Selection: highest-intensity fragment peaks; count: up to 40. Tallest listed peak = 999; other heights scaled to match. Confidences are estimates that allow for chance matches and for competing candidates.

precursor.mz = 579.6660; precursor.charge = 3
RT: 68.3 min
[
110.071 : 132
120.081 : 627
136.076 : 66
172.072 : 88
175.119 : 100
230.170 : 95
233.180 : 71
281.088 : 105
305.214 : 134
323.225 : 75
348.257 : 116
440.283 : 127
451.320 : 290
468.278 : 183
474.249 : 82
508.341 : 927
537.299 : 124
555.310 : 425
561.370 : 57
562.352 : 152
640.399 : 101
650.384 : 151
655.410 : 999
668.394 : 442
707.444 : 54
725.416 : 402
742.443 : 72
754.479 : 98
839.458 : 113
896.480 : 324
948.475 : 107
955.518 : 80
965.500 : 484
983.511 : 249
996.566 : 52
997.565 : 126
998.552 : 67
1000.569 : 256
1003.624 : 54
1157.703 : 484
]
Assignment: (+304.21)-YSIGNGSVFGK(+304.21), secure
Mods: a TMTpro tag on the N-terminus and a TMTpro tag on K11
Chemical formula: C67[13C]14H127N15[15N]4O22
Mass error: +0.4 ppm
Intensity explained: 74%
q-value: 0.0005
Source protein: Malate dehydrogenase, cytoplasmic (Mdh1, O88989)
Precursor neutral mass: 1735.976 Da
Peptide ends: one end was not made by the enzyme
Ion assignments: y1 = 451.320, y2 = 508.341, y3 = 655.410, y4 = 754.479, b1 = 468.278, b2 = 555.310, b3 = 668.394, b4 = 725.416, b5 = 839.458, b6 = 896.480, b7 = 983.511, b2-18 = 537.299, b3-18 = 650.384, b7-18 = 965.500, a1 = 440.283, a3 = 640.399, a7 = 955.518, int(GN) = 172.072, F immonium = 120.081, Y immonium = 136.076, whole tag = 305.214

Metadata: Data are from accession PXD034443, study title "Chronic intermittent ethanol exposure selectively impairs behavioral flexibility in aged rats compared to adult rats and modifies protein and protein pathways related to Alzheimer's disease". The sample was taken from Rattus norvegicus. Sample conditions: material: hippocampus; time: aged (70 weeks old at start); tmt mix: ethanol gavage and water gavage rats; fraction: 5. The protease here was trypsin. Data were collected on Q Exactive HF.